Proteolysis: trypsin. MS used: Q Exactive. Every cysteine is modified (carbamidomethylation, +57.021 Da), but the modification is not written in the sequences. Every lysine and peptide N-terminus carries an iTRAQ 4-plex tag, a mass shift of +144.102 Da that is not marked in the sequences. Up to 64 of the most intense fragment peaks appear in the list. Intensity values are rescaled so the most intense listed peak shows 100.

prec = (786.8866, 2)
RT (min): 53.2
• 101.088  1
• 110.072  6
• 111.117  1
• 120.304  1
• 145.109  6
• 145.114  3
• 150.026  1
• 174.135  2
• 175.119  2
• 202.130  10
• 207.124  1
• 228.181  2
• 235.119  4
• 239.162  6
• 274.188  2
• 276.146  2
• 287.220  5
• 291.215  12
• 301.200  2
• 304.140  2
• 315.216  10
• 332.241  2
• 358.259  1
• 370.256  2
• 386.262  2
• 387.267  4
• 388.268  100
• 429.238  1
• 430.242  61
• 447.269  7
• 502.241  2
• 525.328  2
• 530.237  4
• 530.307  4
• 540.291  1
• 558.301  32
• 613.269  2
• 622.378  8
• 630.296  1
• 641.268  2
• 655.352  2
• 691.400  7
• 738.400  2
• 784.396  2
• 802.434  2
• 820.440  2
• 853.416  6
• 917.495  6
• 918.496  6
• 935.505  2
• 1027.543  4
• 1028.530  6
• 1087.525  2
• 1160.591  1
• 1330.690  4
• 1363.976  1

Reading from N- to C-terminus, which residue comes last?
It is lysine (K).

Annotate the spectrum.
y2 at 388.268; b3 at 430.242; b4 at 558.301; y1 at 291.215; b1 at 202.130; b2 at 315.216; y4 at 622.378; y5-H3PO4 at 691.400; intact tag at 145.109; y7-H3PO4 isotope at 918.496; b7-H3PO4 at 853.416; y7-H3PO4 at 917.495; imm(H) at 110.072; a2 at 287.220; a4 at 530.307; internal PH at 235.119; b9-H3PO4 at 1087.525; y1-NH3 at 274.188; b6 at 784.396; y3 at 525.328; y6-H3PO4 at 820.440; b5 at 655.352; a1 at 174.135; y2-H2O at 370.256; b4-H2O at 540.291; y9-H3PO4 at 1160.591; internal PH-CO at 207.124

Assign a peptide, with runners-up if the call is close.
GLDQPES[Phospho]PHPK
Certainty: 0.99
Other candidates: none

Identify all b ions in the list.
b1, b2, b3, b4, b5 and b6.

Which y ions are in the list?
y1, y2, y3 and y4.